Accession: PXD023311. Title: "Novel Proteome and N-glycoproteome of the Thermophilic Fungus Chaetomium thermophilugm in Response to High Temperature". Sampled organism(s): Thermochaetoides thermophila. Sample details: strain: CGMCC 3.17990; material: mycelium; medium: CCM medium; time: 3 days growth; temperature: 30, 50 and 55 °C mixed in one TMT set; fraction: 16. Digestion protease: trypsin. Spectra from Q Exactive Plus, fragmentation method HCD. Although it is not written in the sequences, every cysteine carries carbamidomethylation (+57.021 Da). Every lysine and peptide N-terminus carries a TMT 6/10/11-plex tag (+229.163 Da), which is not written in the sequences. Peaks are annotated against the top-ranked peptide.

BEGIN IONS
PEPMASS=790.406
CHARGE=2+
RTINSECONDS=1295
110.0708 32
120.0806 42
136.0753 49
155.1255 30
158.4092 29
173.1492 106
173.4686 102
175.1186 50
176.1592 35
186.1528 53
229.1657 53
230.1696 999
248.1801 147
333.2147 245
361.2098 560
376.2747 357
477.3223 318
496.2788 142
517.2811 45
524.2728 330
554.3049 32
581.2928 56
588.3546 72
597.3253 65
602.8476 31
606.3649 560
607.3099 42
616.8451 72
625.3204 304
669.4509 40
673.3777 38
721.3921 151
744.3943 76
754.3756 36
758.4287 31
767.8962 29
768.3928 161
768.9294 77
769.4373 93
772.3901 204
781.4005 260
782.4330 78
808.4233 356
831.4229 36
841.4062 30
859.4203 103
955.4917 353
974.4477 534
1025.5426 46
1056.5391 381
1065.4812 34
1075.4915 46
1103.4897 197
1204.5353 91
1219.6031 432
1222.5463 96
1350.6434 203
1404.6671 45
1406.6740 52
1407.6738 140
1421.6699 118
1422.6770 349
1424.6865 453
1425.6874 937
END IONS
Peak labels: 230.1696 (cleaved tag); 361.2098 (b1+); 606.3649 (y3+); 974.4477 (b6+); 1219.6031 (y8+); 1056.5391 (y7+); 376.2747 (y1+); 808.4233 (y5+); 955.4917 (y6+); 524.2728 (b2+); 477.3223 (y2+); 625.3204 (b3+); 781.4005 (p-H2O++); 333.2147 (a1+); 772.3901 (b4+); 1103.4897 (b7+); 721.3921 (y4+); 496.2788 (a2+); 859.4203 (b5+); 1204.5353 (b8+); 744.3943 (a4+); 588.3546 (y3-H2O+); 597.3253 (a3+); 136.0753 (immonium Y); 1075.4915 (a7+); 607.3099 (b3-H2O+); 120.0806 (immonium F); 754.3756 (b4-H2O+); 831.4229 (a5+); 841.4062 (b5-H2O+)
Call: MYTFSDETK
ID confidence: very high
Share of listed intensity explained: 65%; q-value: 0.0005